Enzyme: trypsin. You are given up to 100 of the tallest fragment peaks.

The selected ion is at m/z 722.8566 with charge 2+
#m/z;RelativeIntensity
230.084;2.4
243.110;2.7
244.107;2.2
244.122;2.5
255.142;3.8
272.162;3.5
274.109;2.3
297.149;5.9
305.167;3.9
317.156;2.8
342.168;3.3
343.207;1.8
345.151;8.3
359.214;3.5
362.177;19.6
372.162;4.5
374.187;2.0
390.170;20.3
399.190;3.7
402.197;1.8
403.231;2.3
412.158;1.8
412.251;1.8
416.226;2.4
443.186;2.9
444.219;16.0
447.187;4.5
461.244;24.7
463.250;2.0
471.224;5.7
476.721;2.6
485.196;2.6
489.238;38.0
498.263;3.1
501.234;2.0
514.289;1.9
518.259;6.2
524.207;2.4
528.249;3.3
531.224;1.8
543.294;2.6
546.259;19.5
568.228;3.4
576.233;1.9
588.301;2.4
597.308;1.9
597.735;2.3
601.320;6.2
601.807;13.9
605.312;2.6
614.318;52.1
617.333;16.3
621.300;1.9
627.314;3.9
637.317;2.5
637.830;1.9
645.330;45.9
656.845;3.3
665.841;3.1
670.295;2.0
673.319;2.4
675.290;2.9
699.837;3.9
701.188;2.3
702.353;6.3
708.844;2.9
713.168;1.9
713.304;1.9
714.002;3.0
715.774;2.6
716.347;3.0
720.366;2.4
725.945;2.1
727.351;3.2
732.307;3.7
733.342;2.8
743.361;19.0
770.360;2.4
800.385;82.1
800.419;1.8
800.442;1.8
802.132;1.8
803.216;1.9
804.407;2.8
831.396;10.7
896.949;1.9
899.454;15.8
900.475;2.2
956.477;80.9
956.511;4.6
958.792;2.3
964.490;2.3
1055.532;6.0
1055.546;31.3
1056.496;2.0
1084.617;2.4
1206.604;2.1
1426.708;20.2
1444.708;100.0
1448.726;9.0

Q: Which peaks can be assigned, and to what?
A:
343.207,y(3)
614.318,y(6)
743.361,y(7)
800.385,y(8)
899.454,y(9)
956.477,y(10)
1055.546,y(11)
601.807,y(12)++
637.317,y(13)++
665.841,y(14)++
243.110,b(4)
390.170,b(5)
489.238,b(6)
546.259,b(7)
645.330,b(8)
702.353,b(9)
831.396,b(10)
255.142,y(2)-NH3
656.845,y(14)-H2O++
372.162,b(5)-H2O
471.224,b(6)-H2O
528.249,b(7)-H2O
627.314,b(8)-H2O
461.244,a(6)
617.333,a(8)
1444.708,p
403.231,internal FVGV

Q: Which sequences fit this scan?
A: GGGAFVGVGEPSSAPR
Assignment confidence: 0.99
Could also be: none close